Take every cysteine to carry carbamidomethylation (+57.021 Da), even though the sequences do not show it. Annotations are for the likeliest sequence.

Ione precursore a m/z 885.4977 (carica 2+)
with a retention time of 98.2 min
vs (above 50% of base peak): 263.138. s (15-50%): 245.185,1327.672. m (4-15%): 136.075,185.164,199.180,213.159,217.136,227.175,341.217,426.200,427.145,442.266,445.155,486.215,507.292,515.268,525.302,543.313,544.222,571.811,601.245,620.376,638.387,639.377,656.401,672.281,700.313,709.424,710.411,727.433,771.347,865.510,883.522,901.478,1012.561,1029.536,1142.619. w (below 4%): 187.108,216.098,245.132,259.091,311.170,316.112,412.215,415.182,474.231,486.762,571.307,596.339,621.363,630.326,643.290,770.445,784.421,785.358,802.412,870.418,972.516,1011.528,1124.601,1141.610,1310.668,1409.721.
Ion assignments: y2+ +LL 245.185, b2+ +LL 227.175, b3+ +N 341.217, b4+ +T 442.266, b5+ +T 543.313, b6+ +I 656.401, b7+ +A 727.433, b9+ +GV 883.522, b10+ +E 1012.561, b11+ +E 1141.610, b13+ +AD 1327.672, b5-H2O+ 525.302, b6-H2O+ 638.387, b7-H2O+ 709.424, b7-NH3+ 710.411, b9-H2O+ 865.510, b14-NH3+ 1409.721, a2+ 199.180, internal-EAD 316.112, internal-GVEE 415.182, internal-EEAD 445.155, b11+ M+1 1142.619
Best candidate: LLNTTIAGVEEADVVLL (0.99)
Elemental formula: C79H136N18O27
Intensity explained: 35%
Bond coverage: 11 of 16
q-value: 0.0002
Source protein: NADH-ubiquinone oxidoreductase 75 kDa subunit, mitochondrial (NDUFS1, P28331)
Location: 386-402
Species: Homo sapiens
Residues whose order the peaks leave open: G8-V9, A12-D13

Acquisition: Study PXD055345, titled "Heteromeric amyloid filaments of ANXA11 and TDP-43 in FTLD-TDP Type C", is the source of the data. The sample was obtained from Homo sapiens. Conditions of this sample: material: prefrontal cortex, sarkosyl-insoluble filament extract; clinical group: FTLD-TDP type C; extract: sarkosyl-insoluble, chymotrypsin digest; fraction: 4. Protein cleavage by chymotrypsin. Fragmentation: HCD; instrument: Q Exactive Plus.